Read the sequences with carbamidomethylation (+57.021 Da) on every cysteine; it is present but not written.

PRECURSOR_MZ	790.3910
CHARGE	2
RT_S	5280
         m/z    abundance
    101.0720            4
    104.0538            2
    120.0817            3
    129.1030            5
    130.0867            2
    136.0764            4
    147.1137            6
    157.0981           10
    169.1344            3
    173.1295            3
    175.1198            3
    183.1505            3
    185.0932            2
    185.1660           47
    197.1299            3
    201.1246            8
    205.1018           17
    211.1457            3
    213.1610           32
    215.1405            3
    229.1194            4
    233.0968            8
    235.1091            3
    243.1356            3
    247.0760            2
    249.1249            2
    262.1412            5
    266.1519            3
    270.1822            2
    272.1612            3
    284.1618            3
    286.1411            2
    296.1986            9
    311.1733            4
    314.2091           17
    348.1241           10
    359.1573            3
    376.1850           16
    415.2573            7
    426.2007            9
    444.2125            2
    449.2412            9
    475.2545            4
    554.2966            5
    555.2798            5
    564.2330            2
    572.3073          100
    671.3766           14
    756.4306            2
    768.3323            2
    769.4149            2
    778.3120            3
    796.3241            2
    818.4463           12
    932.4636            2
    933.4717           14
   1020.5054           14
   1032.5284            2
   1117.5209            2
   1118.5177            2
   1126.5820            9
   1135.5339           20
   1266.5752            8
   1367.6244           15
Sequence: IVTMDSN[Deamidated]FVPVNDK - 99%
PTMs: deamidation on N7
Molecular formula: C69H110N16O24S
Calculated monoisotopic mass: 1578.7600 Da
Explained intensity: 81%
Protein's organism: Homo sapiens
Measured neutral mass: 1578.767 Da
Residues whose order the peaks leave open: I1-V2
Assignments: 572.3073 (y5); 185.1660 (a2); 213.1610 (b2); 1135.5339 (y10); 314.2091 (b3); 205.1018 (TM-CO internal); 376.1850 (y3); 1367.6244 (y12); 1020.5054 (y9); 933.4717 (y8); 671.3766 (y6); 818.4463 (y7); 348.1241 (TMD internal); 296.1986 (b3-H2O); 426.2007 (PVND internal); 201.1246 (VT internal); 1266.5752 (y11); 233.0968 (TM internal); 147.1137 (y1); 262.1412 (y2); 555.2798 (y5-NH3); 129.1030 (y1-H2O); 554.2966 (y5-H2O); 311.1733 (PVN internal); 475.2545 (y4); 120.0817 (immonium F); 197.1299 (VP internal); 359.1573 (y3-NH3); 173.1295 (VT-CO internal); 169.1344 (VP-CO internal); 247.0760 (MD internal); 1118.5177 (y10-H2O iso1); 104.0538 (immonium M); 1117.5209 (y10-H2O); 130.0867 (y1-NH3)

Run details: Species of origin: Homo sapiens. Sample conditions: material: saliva; clinical group: healthy; fraction: 3. Peptides were produced with trypsin as the protease. The technique used to fragment the peptides was HCD.